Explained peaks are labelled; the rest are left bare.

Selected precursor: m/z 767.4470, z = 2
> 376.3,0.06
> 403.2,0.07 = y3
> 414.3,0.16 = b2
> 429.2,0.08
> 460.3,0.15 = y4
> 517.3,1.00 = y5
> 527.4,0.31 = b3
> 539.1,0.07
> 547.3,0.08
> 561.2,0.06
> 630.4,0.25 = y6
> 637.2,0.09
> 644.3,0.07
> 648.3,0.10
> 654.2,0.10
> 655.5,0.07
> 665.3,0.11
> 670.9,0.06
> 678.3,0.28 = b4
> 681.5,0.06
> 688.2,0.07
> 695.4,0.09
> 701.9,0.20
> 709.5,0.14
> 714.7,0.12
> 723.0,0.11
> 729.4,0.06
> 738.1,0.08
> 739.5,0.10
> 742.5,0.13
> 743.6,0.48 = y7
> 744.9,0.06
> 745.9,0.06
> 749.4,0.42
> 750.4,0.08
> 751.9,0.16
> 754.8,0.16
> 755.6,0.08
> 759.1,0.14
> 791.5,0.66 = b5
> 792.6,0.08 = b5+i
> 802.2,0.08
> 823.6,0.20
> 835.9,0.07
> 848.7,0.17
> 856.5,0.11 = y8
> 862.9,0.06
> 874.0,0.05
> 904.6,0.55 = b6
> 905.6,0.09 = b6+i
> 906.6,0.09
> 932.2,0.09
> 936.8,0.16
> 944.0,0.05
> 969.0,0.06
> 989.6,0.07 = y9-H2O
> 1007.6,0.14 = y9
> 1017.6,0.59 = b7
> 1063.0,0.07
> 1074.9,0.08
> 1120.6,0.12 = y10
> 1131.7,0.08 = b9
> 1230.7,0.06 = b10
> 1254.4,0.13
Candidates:
1. (tmt)-AILC(triox)LLLGGVER	strong, 90%
Modified residues: a TMT 6/10/11-plex tag on the N-terminus and trioxidation on C4 | Chemical formula: C64[13C]4H121N16[15N]O20S | Theoretical neutral mass: 1532.8799 Da | Matched intensity: 53% | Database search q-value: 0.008 | Protein match: DNA replication licensing factor MCM3 (MCM3, P25205) | Precursor neutral mass: 1532.879 Da | Residues the ladder does not order: A1-I2, E11-R12

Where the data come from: The sample material stems from Homo sapiens. Experimental condition: fraction: 17. Enzymatic digestion was performed using trypsin. Which instrument and fragmentation? Orbitrap Fusion Lumos and CID. Low-resolution MS/MS; allow 0.5 m/z on fragment masses.